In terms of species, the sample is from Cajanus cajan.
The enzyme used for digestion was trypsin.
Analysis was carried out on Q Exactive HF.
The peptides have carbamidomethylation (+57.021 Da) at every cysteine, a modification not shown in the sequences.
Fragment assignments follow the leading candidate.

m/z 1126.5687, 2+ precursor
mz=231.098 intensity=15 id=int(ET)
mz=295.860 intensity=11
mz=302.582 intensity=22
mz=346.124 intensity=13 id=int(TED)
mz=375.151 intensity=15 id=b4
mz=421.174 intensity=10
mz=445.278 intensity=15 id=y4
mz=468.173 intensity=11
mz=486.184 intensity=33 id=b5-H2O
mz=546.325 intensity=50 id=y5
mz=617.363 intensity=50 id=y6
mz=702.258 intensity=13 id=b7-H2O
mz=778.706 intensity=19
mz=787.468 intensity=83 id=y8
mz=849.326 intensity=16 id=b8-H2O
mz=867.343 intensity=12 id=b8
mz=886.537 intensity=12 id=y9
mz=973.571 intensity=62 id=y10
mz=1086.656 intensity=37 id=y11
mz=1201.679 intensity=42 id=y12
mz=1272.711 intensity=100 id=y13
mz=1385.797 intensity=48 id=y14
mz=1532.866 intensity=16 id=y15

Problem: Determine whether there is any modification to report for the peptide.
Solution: Negative.

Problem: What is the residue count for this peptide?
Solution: Residues: 22.

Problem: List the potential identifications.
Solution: SGETEDTFIADLSVGLATGQIK
Match confidence: 99%

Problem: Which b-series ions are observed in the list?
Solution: b4 and b8.